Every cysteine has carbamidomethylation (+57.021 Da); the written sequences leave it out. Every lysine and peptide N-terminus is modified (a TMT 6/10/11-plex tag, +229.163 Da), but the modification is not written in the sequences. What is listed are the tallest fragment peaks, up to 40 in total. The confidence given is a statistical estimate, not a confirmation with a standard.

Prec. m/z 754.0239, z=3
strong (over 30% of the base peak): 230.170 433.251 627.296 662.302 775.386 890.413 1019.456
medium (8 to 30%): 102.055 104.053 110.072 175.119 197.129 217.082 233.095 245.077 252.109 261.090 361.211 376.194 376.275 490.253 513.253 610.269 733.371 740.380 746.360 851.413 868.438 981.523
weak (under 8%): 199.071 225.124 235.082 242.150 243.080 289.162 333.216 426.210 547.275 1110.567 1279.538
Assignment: MEGDLN(deam)EMEIQLNHSNR
Conf.: 99%
Modifications: deamidation on N6
Formula: C89[13C]4H151N26[15N]O34S2
Calculated mass: 2259.0463 Da
Precursor error: +1.6 ppm
Backbone bonds with an ion: 16 of 16
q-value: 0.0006
Neutral mass: 2259.050 Da
Fragment annotation: 102.055: immonium E, 104.053: immonium M, 110.072: immonium H, 175.119: y1, 217.082: internal N(deam)E-CO, 230.170: tag ion, 233.095: internal EM-CO, 242.150: internal IQ, 243.080: internal EM-H2O, 245.077: internal N(deam)E, 252.109: internal NH, 261.090: internal EM, 289.162: y2, 333.216: a1, 361.211: b1, 376.194: y3, 426.210: y7-NH3(2+), 490.253: b2, 513.253: y4, 547.275: b3, 610.269: y5-NH3, 627.296: y5, 662.302: b4, 740.380: y6, 775.386: b5, 851.413: y7-NH3, 868.438: y7, 890.413: b6, 981.523: y8, 1019.456: b7, 1110.567: y9, 1279.538: b9

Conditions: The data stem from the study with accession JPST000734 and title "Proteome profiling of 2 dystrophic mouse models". Organism(s): Mus musculus. Sample conditions: strain: C57BL/6 background; material: tibialis anterior muscle; health: mixed: healthy and Duchenne muscular dystrophy models; multiplexed genotypes: wild type, mdx, mdx52 (3 mice each); fraction: IEF fraction 23. Cleaved with trypsin. MS instrument: Q Exactive | fragmentation: HCD.